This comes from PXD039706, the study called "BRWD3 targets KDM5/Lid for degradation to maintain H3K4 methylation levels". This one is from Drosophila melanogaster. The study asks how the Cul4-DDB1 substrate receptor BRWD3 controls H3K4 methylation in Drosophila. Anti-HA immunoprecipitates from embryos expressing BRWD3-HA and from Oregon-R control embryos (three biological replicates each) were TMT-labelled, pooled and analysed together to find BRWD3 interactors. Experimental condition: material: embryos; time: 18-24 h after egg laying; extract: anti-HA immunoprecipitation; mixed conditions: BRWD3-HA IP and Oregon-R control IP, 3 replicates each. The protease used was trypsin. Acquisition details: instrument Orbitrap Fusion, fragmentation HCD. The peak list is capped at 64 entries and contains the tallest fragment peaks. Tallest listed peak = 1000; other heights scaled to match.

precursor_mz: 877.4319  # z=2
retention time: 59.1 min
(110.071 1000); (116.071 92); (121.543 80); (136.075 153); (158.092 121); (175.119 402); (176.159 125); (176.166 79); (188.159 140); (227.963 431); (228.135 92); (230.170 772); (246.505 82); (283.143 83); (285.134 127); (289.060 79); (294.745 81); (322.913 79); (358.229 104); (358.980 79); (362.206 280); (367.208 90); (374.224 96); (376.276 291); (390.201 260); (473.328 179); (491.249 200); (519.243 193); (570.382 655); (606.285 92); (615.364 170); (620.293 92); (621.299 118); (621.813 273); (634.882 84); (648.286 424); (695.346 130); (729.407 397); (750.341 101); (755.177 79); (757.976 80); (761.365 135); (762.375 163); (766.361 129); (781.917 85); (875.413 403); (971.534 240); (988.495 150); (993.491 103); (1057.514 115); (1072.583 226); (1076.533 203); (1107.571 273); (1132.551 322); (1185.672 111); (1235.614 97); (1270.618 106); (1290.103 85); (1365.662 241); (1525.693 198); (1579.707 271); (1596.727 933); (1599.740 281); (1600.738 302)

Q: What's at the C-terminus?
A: Arginine, i.e. R.

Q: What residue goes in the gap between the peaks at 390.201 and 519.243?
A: Here the gap is 129.042, a match for glutamate (E) with its residue mass of 129.043.

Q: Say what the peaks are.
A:
imm H 110.071
imm Y 136.075
y1-17 158.092
y1 175.119
whole tag 230.170
a1 362.206
b1 390.201
a2 491.249
b2 519.243
a3 620.293
b3 648.286
b4 761.365
y6 766.361
b5 875.413
b6 988.495
y8 993.491
b7-18 1057.514
b8 1132.551
y10 1235.614

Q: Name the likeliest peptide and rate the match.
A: (+229.16)-C(+57.02)EELNLSGHFYR - 99%

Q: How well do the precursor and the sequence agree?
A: Using the theoretical m/z of 877.4301, one obtains an error of +2.1 ppm.

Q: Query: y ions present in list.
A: y1, y6, y8 and y10.

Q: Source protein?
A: Large ribosomal subunit protein uL13 (RpL13A, Q9VNE9), residues 40 to 51.